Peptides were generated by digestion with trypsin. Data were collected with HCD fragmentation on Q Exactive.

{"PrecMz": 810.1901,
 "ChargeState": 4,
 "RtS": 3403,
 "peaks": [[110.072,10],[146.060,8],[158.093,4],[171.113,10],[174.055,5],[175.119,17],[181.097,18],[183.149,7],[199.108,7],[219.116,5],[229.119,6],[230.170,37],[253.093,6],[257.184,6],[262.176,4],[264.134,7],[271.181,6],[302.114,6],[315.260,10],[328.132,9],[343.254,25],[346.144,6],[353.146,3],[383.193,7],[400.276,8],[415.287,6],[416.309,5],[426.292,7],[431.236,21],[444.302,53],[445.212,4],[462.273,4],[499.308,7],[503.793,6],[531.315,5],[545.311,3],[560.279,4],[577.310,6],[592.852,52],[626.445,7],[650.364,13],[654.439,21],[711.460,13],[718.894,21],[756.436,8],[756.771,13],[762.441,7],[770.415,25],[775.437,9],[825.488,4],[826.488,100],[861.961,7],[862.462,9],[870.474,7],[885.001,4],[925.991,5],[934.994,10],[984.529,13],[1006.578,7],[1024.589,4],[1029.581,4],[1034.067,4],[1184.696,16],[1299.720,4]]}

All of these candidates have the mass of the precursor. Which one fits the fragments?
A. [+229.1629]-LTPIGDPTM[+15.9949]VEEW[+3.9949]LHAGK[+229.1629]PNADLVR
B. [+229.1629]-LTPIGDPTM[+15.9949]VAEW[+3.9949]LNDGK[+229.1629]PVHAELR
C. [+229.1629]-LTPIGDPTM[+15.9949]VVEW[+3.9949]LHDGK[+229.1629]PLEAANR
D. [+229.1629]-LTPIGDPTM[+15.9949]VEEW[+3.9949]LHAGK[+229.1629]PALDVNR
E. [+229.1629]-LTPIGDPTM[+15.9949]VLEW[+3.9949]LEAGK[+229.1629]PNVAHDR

C
Matched b and y fragment ions: 9 for A, 9 for B, 20 for C, 9 for D and 9 for E.

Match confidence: 90%
What each peak is: [(110.072, "immonium H"), (158.093, "y1-17"), (171.113, "internal-IG"), (175.119, "y1"), (181.097, "internal-TP-18"), (199.108, "internal-TP"), (229.119, "internal-VE"), (230.170, "tag ion"), (253.093, "internal-HD"), (315.260, "a1"), (328.132, "internal-PTM[+15.9949]-18"), (343.254, "b1"), (346.144, "internal-PTM[+15.9949]"), (383.193, "internal-PIGD"), (415.287, "internal-GK[+229.1629]"), (416.309, "a2"), (426.292, "b2-18"), (431.236, "y4"), (444.302, "b2"), (445.212, "internal-PTM[+15.9949]V"), (560.279, "y5"), (592.852, "y9^2"), (626.445, "a4"), (650.364, "y10^2"), (654.439, "b4"), (711.460, "b5"), (718.894, "y11^2"), (770.415, "y7"), (775.437, "y12^2"), (826.488, "b6"), (861.961, "y13-17^2"), (862.462, "y13-17^2 M+1"), (870.474, "y13^2"), (925.991, "y14-18^2"), (934.994, "y14^2"), (984.529, "y15^2"), (1006.578, "b8-18"), (1024.589, "b8"), (1034.067, "y16^2"), (1184.696, "y9"), (1299.720, "y10")]